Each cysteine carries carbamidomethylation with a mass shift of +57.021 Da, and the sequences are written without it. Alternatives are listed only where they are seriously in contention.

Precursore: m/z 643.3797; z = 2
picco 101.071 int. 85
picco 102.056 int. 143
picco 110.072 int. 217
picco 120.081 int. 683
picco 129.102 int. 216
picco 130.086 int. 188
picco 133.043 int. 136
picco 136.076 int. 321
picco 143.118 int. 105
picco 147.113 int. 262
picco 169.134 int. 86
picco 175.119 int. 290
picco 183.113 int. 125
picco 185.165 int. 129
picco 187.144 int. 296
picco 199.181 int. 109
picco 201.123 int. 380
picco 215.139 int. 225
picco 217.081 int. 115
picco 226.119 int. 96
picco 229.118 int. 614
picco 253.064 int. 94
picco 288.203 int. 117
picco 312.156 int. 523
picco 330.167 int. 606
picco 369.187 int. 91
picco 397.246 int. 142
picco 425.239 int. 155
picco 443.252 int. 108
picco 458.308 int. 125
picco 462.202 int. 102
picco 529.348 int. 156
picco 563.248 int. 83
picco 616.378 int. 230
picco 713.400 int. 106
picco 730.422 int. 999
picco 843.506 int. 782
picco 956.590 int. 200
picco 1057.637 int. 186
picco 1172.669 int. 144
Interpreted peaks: 175.119 -> y1 +R, 288.203 -> y2 +L, 458.308 -> y4 +GI, 529.348 -> y5 +A, 616.378 -> y6 +S, 730.422 -> y7 +N, 843.506 -> y8 +I, 956.590 -> y9 +L, 1057.637 -> y10 +T, 1172.669 -> y11 +D, 229.118 -> b2 +ID, 330.167 -> b3 +T, 443.252 -> b4 +L, 713.400 -> y7-NH3, 312.156 -> b3-H2O, 425.239 -> b4-H2O, 201.123 -> a2, 187.144 -> int. TL-CO, 215.139 -> int. TL, 217.081 -> int. DT
Proposed peptide: IDTLINSAGILR (99%)
Mods: none; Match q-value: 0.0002; Measured neutral mass: 1284.745 Da

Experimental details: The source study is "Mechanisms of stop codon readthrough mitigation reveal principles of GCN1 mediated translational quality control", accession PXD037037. The study's record names Caenorhabditis elegans and Homo sapiens. Protease: trypsin. Run on Q Exactive HF, fragmented with HCD.